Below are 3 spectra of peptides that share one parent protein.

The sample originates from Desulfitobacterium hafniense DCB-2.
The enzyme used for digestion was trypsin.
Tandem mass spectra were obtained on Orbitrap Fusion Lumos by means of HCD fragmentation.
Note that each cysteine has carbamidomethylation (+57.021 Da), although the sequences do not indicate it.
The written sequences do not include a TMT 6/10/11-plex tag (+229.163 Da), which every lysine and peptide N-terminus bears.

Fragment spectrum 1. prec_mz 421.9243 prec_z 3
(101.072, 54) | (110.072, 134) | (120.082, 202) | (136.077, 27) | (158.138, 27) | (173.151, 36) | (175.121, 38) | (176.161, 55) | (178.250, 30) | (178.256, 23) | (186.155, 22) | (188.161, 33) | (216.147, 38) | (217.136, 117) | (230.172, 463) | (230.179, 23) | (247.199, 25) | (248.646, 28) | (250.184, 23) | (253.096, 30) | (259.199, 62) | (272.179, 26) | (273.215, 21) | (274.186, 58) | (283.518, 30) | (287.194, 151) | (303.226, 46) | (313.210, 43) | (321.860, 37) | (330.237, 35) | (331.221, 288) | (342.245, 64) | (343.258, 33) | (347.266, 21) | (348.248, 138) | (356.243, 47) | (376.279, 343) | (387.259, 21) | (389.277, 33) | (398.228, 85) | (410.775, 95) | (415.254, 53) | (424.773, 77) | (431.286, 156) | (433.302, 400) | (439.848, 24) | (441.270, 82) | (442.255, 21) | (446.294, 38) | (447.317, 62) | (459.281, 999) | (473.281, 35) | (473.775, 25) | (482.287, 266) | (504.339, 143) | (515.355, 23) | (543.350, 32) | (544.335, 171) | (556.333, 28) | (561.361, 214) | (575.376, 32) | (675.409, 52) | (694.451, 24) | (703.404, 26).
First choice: TQPFQGK, high, 99%
Peak annotations:
- 376.279: y1
- 433.302: y2
- 561.361: y3
- 331.221: b1
- 459.281: b2
- 556.333: b3
- 703.404: b4
- 543.350: y3-H2O
- 544.335: y3-NH3
- 441.270: b2-H2O
- 442.255: b2-NH3
- 303.226: a1
- 431.286: a2
- 675.409: a4
- 101.072: immonium Q
- 120.082: immonium F
- 230.172: tag ion

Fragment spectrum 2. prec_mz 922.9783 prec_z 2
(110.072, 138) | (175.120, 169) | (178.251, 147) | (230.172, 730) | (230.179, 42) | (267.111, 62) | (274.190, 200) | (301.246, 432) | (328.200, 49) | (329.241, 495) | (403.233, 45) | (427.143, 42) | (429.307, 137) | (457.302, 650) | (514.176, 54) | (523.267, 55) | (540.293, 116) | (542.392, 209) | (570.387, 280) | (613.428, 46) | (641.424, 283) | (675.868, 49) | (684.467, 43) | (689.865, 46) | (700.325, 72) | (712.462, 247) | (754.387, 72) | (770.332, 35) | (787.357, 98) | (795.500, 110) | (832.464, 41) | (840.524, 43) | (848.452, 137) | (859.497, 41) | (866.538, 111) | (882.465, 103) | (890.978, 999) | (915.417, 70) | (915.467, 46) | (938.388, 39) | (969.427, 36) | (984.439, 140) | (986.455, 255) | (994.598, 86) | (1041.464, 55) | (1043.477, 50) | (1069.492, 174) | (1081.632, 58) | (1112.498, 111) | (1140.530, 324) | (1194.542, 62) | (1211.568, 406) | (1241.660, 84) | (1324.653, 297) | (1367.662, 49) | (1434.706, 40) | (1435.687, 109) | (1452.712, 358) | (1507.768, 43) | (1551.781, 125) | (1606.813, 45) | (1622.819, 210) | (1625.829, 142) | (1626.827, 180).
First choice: VQLAAM[+15.9949]AQSCHEVR, high, 99%
Peak annotations:
- 175.120: y1
- 274.190: y2
- 403.233: y3
- 540.293: y4
- 700.325: y5
- 787.357: y6
- 915.417: y7
- 986.455: y8
- 329.241: b1
- 457.302: b2
- 570.387: b3
- 641.424: b4
- 712.462: b5
- 859.497: b6
- 523.267: y4-NH3
- 770.332: y6-NH3
- 969.427: y8-NH3
- 1069.492: y9-CH4SO
- 1140.530: y10-CH4SO
- 1211.568: y11-CH4SO
- 1324.653: y12-CH4SO
- 1452.712: y13-CH4SO
- 795.500: b6-CH4SO
- 866.538: b7-CH4SO
- 994.598: b8-CH4SO
- 1081.632: b9-CH4SO
- 1241.660: b10-CH4SO
- 1507.768: b12-CH4SO
- 301.246: a1
- 429.307: a2
- 542.392: a3
- 613.428: a4
- 684.467: a5
- 890.978: precursor-CH4SO 2+
- 427.143: int(CHE)
- 514.176: int(SCHE)
- 110.072: immonium H
- 230.172: tag ion

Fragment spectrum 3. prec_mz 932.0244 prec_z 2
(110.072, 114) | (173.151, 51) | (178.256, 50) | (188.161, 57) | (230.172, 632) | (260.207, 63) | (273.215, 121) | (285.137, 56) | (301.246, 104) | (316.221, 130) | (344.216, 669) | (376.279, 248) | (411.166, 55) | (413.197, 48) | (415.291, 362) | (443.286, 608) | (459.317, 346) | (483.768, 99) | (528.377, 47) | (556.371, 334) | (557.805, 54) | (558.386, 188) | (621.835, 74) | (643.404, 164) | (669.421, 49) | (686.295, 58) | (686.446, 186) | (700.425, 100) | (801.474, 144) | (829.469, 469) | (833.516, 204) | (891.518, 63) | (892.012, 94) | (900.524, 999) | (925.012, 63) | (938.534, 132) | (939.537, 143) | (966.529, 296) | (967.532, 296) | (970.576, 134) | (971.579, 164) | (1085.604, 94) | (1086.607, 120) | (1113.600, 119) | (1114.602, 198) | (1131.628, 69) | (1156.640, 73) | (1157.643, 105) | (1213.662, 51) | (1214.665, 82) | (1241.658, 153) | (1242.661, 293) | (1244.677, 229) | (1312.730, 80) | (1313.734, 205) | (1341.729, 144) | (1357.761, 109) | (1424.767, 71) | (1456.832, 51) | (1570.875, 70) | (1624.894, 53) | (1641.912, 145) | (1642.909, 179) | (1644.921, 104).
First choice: NVISGEHFQVM[+15.9949]K, high, 99%
Peak annotations:
- 376.279: y1
- 344.216: b1
- 443.286: b2
- 556.371: b3
- 643.404: b4
- 700.425: b5
- 829.469: b6
- 966.529: b7
- 483.768: b7 2+
- 1113.600: b8
- 1241.658: b9
- 459.317: y2-CH4SO
- 558.386: y3-CH4SO
- 686.446: y4-CH4SO
- 833.516: y5-CH4SO
- 970.576: y6-CH4SO
- 1156.640: y8-CH4SO
- 316.221: a1
- 415.291: a2
- 528.377: a3
- 801.474: a6
- 938.534: a7
- 1085.604: a8
- 1213.662: a9
- 411.166: int(SGEH)
- 413.197: int(HFQ)
- 110.072: immonium H
- 230.172: tag ion
- 939.537: a7 13C
- 967.532: b7 13C
- 971.579: y6-CH4SO 13C
- 1086.607: a8 13C

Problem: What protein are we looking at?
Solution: Adenosylhomocysteinase (ahcY, B8G010).

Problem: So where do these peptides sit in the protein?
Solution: TQPFQGK (50-56), NVISGEHFQVMK (285-296), VQLAAMAQSCHEVR (314-327).

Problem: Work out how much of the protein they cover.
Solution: They cover 8% of the protein, 33 of its 428 residues.